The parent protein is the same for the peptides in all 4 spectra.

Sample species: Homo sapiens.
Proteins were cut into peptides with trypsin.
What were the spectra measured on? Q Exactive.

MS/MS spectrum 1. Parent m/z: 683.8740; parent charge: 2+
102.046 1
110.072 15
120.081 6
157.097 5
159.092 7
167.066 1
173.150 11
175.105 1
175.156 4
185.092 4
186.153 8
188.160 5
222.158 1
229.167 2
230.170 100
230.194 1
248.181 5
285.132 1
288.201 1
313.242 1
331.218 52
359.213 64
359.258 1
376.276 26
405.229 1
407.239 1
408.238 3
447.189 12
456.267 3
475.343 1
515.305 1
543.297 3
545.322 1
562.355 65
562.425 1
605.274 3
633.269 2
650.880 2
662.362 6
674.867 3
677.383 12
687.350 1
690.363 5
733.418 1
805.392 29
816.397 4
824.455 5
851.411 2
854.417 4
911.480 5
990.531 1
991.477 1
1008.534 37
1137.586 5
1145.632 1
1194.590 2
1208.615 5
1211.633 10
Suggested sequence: [+229.1629]-EPSFDWK[+229.1629], probability 99%
Annotated peaks:
120.081: imm. F
157.097: int(PS-CO)
159.092: imm. W
185.092: int(PS)
230.170: intact tag
331.218: a1
359.213: b1
376.276: y1
447.189: int(PSFD)
456.267: b2
515.305: a3
543.297: b3
562.355: y2
633.269: int(PSFDW)
674.867: precursor-H2O++
677.383: y3
690.363: b4
805.392: b5
824.455: y4
911.480: y5
990.531: y6-H2O
991.477: b6
1008.534: y6

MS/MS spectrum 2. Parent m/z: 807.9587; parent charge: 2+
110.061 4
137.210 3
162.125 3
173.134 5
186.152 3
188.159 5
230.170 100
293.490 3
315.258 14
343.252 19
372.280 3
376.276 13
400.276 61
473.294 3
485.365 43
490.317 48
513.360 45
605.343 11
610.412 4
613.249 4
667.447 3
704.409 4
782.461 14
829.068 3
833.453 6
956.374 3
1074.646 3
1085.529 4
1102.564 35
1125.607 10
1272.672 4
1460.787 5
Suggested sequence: [+229.1629]-LGLPGDEVDNK[+229.1629], probability 99%
Annotated peaks:
230.170: intact tag
315.258: a1
343.252: b1
372.280: a2
376.276: y1
400.276: b2
473.294: y2-NH3
485.365: a3
490.317: y2
513.360: b3
605.343: y3
610.412: b4
613.249: int(PGDEVD)
667.447: b5
704.409: y4
782.461: b6
833.453: y5
1085.529: y8-NH3
1102.564: y8
1125.607: b9
1272.672: y10

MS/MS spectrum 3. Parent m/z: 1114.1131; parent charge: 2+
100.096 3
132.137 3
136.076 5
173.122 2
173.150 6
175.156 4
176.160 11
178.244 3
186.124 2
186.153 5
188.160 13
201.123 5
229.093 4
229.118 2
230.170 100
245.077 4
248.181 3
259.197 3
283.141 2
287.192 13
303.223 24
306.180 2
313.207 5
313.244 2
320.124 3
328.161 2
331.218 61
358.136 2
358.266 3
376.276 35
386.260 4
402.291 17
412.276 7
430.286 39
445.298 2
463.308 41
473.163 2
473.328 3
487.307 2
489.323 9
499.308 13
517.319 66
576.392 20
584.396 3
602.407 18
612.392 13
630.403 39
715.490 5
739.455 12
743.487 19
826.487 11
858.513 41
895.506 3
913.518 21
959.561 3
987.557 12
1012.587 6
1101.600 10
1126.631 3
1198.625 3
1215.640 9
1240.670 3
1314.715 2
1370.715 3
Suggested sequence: [+229.1629]-TVSLLDENNVSSYLSK[+229.1629], probability 99%
Annotated peaks:
136.076: imm. Y
201.123: int(SL)
229.093: int(NN)
229.118: int(LD)
230.170: intact tag
245.077: int(DE)
303.223: a1
328.161: int(NNV)
331.218: b1
358.136: int(ENN)
358.266: y1-H2O
376.276: y1
402.291: a2
412.276: b2-H2O
430.286: b2
445.298: y2-H2O
463.308: y2
473.163: int(DENN)
489.323: a3
499.308: b3-H2O
517.319: b3
576.392: y3
602.407: a4
612.392: b4-H2O
630.403: b4
715.490: a5
739.455: y4
743.487: b5
826.487: y5
858.513: b6
895.506: y6-H2O
913.518: y6
959.561: a7
987.557: b7
1012.587: y7
1101.600: b8
1126.631: y8
1198.625: b9-NH3
1215.640: b9
1240.670: y9
1314.715: b10

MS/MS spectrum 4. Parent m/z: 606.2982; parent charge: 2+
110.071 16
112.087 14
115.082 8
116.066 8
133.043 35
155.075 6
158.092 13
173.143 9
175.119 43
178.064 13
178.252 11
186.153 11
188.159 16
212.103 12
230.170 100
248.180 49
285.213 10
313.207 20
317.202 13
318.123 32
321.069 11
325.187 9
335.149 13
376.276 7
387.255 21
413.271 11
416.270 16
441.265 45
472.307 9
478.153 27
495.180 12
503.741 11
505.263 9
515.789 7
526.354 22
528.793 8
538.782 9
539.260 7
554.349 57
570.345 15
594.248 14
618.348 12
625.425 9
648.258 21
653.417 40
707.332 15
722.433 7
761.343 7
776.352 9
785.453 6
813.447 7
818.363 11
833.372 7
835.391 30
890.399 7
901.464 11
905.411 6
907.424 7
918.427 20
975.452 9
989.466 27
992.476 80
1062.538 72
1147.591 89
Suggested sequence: [+229.1629]-M[+15.9949]QLVC[+57.0215]C[+57.0215]R, probability 99%
Annotated peaks:
112.087: imm. R-NH3
133.043: imm. C(cam)
158.092: y1-NH3
175.119: y1
230.170: intact tag
318.123: y2-NH3
335.149: y2
441.265: b2-CH4SO
478.153: y3-NH3
495.180: y3
505.263: b2
554.349: b3-CH4SO
594.248: y4
618.348: b3
653.417: b4-CH4SO
707.332: y5
813.447: b5-CH4SO
818.363: y6-NH3
835.391: y6

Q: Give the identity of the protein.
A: DNA-dependent protein kinase catalytic subunit (PRKDC, P78527).